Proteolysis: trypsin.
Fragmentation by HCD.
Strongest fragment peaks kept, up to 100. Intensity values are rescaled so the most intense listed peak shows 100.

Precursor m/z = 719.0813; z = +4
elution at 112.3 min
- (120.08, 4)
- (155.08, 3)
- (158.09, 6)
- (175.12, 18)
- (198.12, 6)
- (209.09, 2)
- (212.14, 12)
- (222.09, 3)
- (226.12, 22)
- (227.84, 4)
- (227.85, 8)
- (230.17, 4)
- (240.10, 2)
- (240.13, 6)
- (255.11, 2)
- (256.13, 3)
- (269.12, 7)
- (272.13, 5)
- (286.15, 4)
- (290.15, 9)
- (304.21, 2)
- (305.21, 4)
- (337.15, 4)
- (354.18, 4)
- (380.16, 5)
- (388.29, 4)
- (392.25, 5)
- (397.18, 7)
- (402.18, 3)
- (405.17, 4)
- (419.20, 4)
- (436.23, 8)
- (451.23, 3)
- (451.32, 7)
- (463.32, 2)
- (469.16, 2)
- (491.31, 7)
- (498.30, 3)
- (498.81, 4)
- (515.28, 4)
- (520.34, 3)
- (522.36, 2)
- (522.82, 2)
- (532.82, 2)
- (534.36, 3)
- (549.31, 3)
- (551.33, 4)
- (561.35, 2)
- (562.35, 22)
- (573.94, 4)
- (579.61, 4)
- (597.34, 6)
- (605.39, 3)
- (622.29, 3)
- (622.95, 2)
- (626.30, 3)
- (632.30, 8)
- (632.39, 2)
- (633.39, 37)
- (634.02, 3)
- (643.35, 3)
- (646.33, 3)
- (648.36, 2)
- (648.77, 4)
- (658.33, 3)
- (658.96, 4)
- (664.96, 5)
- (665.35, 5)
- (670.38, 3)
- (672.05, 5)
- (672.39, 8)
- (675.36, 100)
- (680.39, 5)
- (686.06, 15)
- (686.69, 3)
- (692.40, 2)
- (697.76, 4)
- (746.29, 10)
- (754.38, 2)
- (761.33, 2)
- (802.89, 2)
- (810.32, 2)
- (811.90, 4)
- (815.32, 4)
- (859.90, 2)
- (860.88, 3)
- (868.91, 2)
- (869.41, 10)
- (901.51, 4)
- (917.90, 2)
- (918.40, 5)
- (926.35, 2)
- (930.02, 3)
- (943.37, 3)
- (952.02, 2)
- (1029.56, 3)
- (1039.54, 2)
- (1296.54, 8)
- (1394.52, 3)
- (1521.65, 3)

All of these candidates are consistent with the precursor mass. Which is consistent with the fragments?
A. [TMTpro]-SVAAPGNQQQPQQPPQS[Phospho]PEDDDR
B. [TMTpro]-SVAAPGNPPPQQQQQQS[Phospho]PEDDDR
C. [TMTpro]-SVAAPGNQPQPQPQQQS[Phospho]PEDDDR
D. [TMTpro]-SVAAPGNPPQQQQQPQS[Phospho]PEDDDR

Answer C: [TMTpro]-SVAAPGNQPQPQPQQQS[Phospho]PEDDDR.

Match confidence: 0.99
Fragment assignments: b4 = 633.39; b3 = 562.35; internal-APG = 226.12; y1 = 175.12; y6 = 746.29; y2 = 290.15; y11-H3PO4 = 1296.54; b2 = 491.31; internal-PGNQ = 397.18; internal-PGN = 269.12; internal-AAP = 240.13; y1-NH3 = 158.09; y2-H2O = 272.13; b1 = 392.25; y11-H3PO4++ = 648.77; internal-QPQ = 354.18; whole tag = 305.21; y7-H3PO4 = 815.32; b7 = 901.51; y3 = 405.17; y11++ = 697.76; y11 = 1394.52; internal-QPQP = 451.23; a4 = 605.39; b8 = 1029.56; internal-PGNQPQ = 622.29; y13-H3PO4 = 1521.65; y8-H3PO4 = 943.37; a3 = 534.36; y13-H3PO4++ = 761.33; a2 = 463.32; y13++ = 810.32